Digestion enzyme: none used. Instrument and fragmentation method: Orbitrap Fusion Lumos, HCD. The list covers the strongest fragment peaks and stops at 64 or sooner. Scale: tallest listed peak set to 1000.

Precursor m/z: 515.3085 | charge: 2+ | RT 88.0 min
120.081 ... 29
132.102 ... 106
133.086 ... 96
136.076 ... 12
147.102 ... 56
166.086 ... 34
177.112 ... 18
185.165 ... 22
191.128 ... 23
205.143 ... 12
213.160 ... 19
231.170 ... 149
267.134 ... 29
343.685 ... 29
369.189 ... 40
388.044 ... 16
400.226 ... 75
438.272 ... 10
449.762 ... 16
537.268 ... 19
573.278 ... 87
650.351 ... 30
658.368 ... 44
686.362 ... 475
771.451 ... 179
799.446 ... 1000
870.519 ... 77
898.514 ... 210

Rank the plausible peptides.
RPDGFLLVL
Reliability: confident

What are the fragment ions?
  132.102 y1
  231.170 y2
  369.189 b3
  573.278 b5
  686.362 b6
  343.685 b6^2
  799.446 b7
  400.226 b7^2
  898.514 b8
  449.762 b8^2
  213.160 y2-H2O
  658.368 a6
  771.451 a7
  870.519 a8
  120.081 imm(F)

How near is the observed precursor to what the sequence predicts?
The theoretical m/z is 515.3082, which gives an error of +0.6 ppm.

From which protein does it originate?
Serine/threonine-protein kinase pim-3 (PIM3, Q86V86), residues 115 to 123.

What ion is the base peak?
For m/z 799.446, the assignment is b7: the first 7 residues (RPDGFLL), charge 1+.

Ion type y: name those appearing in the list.
y1 and y2.